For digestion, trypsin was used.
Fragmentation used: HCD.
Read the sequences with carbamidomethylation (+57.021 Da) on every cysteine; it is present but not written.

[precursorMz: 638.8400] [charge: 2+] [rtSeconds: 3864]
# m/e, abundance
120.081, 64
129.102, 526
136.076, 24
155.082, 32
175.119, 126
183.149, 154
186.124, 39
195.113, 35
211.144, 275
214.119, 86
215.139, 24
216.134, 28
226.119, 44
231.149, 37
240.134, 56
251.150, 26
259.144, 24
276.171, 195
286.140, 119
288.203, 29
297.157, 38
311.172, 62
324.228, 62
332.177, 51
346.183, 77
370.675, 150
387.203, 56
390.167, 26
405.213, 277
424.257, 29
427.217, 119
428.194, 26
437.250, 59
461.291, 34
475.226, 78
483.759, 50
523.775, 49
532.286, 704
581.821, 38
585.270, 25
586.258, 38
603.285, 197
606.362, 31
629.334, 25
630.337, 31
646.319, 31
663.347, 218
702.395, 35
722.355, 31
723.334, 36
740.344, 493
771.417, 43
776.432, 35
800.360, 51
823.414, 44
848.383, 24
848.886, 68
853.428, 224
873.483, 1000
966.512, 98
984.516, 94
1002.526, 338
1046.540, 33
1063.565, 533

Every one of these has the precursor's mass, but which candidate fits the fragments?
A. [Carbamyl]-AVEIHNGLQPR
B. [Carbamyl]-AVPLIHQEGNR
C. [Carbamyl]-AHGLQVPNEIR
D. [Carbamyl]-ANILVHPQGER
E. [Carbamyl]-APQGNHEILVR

The answer is B.

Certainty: 99%
Fragment annotation:
- 175.119: y(1)
- 183.149: int PL-CO
- 186.124: a(2)
- 211.144: int PL
- 214.119: b(2)
- 251.150: int IH
- 311.172: b(3)
- 324.228: int PLI
- 346.183: y(3)
- 370.675: y(6)^2+
- 424.257: b(4)
- 427.217: y(7)^2+
- 461.291: int PLIH
- 475.226: y(4)
- 483.759: y(8)^2+
- 523.775: y(9)-NH3^2+
- 532.286: y(9)^2+
- 581.821: y(10)^2+
- 585.270: y(5)-H2O
- 586.258: y(5)-NH3
- 603.285: y(5)
- 740.344: y(6)
- 853.428: y(7)
- 966.512: y(8)
- 1046.540: y(9)-NH3
- 1063.565: y(9)